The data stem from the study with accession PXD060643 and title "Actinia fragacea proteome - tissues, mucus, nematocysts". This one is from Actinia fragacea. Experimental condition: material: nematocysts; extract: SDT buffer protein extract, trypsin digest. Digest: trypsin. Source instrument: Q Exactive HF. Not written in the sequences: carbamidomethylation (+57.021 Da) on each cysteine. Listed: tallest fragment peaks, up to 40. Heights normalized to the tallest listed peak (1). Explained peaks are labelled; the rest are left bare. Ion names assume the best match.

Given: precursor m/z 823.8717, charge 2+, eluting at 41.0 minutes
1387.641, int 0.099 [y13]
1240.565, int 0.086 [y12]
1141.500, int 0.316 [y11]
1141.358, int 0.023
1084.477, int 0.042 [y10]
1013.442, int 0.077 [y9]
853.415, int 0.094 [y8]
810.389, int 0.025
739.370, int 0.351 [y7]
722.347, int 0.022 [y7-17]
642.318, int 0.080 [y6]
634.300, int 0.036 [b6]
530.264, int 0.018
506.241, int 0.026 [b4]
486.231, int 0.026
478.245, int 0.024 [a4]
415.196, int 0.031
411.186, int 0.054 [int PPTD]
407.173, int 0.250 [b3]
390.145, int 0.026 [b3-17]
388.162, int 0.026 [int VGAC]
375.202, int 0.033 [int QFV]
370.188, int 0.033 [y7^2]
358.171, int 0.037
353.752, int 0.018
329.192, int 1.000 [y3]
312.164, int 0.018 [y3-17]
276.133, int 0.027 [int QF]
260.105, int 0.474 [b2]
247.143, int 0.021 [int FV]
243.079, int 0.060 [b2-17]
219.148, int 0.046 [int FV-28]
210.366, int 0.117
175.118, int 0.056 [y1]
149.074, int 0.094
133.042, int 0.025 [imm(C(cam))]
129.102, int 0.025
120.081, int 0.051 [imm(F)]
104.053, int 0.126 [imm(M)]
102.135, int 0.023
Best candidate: MQFVGACNPPTDPGR
Match confidence: 0.99
Elemental formula: C69H107N21O22S2
Backbone bonds with an ion: 10 of 14
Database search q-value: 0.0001
Protein: Dynein heavy chain, cytoplasmic (LOC116299720, A0A6P8I8B9)
Location: 2700-2714
Precursor neutral mass: 1645.729 Da
Order not fixed by the main ion series: M1-Q2, P10-D12, P13-G14